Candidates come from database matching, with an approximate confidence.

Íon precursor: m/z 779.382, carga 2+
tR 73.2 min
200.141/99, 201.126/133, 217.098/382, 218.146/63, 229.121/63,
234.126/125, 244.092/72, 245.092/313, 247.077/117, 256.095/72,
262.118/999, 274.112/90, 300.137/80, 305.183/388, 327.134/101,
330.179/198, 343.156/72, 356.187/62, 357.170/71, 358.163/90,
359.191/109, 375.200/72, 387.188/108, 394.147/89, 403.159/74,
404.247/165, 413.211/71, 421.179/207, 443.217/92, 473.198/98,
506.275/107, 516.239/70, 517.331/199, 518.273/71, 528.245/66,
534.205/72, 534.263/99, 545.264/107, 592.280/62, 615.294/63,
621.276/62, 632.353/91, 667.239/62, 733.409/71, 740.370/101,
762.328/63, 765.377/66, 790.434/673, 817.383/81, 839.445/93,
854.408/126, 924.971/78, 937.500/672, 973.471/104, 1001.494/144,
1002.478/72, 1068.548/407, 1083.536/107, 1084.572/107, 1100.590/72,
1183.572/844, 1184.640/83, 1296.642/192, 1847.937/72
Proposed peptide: FNIDMFGTDLVSAK
Probability correct: 99%
PTMs: none; Formula: C70H108N16O22S; Calculated mass: 1556.7545 Da; Explained intensity: 58%; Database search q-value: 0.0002; Measured neutral mass: 1556.749 Da
Peak identities: {"201.126": "y2-NH3", "218.146": "y2", "234.126": "a2", "245.092": "b2-NH3", "247.077": "internal-DM", "262.118": "b2", "305.183": "y3", "375.200": "b3", "387.188": "internal-GTDL", "404.247": "y4", "473.198": "b4-NH3", "517.331": "y5", "592.280": "y11^2", "621.276": "b5", "632.353": "y6", "733.409": "y7", "790.434": "y8", "937.500": "y9", "1068.548": "y10", "1183.572": "y11", "1296.642": "y12"}

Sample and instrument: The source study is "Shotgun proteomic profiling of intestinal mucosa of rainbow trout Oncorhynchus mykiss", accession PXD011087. Sampled organism(s): Oncorhynchus mykiss. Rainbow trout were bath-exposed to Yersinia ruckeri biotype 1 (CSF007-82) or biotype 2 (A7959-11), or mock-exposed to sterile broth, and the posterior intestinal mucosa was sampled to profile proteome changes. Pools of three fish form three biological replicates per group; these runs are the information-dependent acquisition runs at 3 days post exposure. Recorded for this sample: material: posterior intestinal mucosa; treatment: Yersinia ruckeri biotype 2 (A7959-11) bath exposure; time: 3 days post exposure; extract: FASP tryptic digest. Digestion of the proteins employed trypsin. MS used: TripleTOF 5600.